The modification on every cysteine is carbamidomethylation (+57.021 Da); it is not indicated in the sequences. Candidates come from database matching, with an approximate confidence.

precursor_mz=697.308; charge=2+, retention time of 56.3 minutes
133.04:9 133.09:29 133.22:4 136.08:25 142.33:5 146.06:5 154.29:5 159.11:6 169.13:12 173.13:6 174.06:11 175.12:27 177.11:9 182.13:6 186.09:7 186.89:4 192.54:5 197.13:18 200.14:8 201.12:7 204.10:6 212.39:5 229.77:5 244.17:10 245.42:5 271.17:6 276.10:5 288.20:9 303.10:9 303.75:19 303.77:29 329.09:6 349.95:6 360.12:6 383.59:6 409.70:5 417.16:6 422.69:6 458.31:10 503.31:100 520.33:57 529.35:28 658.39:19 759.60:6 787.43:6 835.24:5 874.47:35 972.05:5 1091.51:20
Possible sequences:
1) [+42.0106]-MEGCSEEAGLLR - very strong, 99%
Modifications: acetylation on the N-terminus
Molecular formula: C55H92N16O22S2
Share of listed intensity explained: 32%
Order taken from the database: G9-L10
Interpreted peaks:
133.04	imm(C(cam))
146.06	a(1)+
174.06	b(1)+
175.12	y(1)+
271.17	y(2)-NH3+
288.20	y(2)+
303.10	b(2)+
360.12	b(3)+
417.16	SEEA internal
458.31	y(4)+
529.35	y(5)+
658.39	y(6)+
787.43	y(7)+
874.47	y(8)+
1091.51	y(10)+

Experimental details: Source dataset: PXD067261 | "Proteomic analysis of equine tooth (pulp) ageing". The material is from Equus caballus. The sample: material: dental pulp of cheek tooth; extract: guanidine hydrochloride extract. Proteins were digested with trypsin. Data were collected on Q Exactive HF.